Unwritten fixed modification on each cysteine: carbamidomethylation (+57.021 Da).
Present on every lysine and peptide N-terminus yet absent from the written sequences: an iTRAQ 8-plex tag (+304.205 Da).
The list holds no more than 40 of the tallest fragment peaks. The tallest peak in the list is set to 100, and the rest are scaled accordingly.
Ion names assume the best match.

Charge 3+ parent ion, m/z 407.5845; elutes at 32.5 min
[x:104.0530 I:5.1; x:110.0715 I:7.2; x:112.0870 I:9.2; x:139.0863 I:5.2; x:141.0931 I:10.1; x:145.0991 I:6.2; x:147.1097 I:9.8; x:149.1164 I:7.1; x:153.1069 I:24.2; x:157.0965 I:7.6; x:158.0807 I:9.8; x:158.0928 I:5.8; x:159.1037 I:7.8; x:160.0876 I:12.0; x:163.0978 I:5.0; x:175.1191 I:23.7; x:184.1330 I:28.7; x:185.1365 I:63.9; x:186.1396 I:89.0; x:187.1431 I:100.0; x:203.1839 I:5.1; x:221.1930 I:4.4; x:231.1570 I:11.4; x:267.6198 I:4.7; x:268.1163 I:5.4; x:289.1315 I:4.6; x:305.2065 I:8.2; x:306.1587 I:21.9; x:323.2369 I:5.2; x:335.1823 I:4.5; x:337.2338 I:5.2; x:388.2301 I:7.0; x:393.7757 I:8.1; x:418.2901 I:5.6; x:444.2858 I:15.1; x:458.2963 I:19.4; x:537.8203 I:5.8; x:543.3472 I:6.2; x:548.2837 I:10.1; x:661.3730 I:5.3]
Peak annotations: y1 175.1191; y2 306.1587; y4 548.2837; y5 661.3730; b1²⁺ 231.1570; b3²⁺ 337.2338; b4²⁺ 393.7757; b5²⁺ 458.2963; y1-NH3 158.0928; y2-NH3 289.1315; b2-NH3 543.3472; Imm-M 104.0530; Imm-R-NH3 112.0870
Suggested sequence: RVILEMR, firm
Precursor error: -5.0 ppm; Bonds covered: 6 of 6; Protein: Putative xanthine dehydrogenase-like (C7M84_017828, A0A3R7LTW6); Order not shown by the fragments: none

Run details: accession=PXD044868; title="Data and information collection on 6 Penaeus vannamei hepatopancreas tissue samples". The analysed material came from Penaeus vannamei. Recorded for this sample: material: hepatopancreas; treatment: white spot syndrome virus infection; time: 12 h post infection. Protease for the digest: trypsin. Spectrometer: Q Exactive HF.